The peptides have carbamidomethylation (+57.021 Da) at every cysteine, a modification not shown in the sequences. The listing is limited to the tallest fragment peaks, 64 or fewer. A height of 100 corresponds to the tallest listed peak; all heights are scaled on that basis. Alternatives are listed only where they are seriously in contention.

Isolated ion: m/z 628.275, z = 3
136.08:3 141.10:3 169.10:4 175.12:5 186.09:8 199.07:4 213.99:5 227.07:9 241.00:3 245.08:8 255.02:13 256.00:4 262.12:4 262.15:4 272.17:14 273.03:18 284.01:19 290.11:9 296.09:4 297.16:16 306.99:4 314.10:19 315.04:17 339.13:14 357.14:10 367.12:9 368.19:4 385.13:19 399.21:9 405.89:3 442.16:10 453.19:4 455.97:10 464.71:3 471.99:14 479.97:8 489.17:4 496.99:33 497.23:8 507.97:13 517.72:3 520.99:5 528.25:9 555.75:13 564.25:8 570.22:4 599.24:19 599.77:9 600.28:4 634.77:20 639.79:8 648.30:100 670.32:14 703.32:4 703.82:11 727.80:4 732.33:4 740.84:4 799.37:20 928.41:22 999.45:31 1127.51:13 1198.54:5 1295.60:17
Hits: {"EDSAGQPAQAEEAAEHSR": "99%"}
Modifications: none; Formula: C74H115N25O33; Monoisotopic mass: 1881.8089 Da; Bonds covered: 13 of 17; Observed mass: 1881.803 Da
Identified fragments:
141.10  int PA-CO
169.10  int PA
175.12  y1
186.09  int GQ
227.07  b2-H2O
245.08  b2
262.15  y2
297.16  int QPA
314.10  b3-H2O
368.19  int PAQA
385.13  b4-H2O
399.21  y3
442.16  b5-H2O
464.71  y8^2
497.23  int PAQAE
528.25  y4
555.75  y10-NH3^2
564.25  y10^2
570.22  b6-H2O
599.77  y11^2
639.79  y12-NH3^2
648.30  y12^2
670.32  y6
703.32  y13-H2O^2
703.82  y13-NH3^2
732.33  y14-NH3^2
740.84  y14^2
799.37  y7
928.41  y8
999.45  y9
1127.51  y10
1198.54  y11
1295.60  y12

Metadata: Organism(s): Homo sapiens. Fragmentation type: HCD.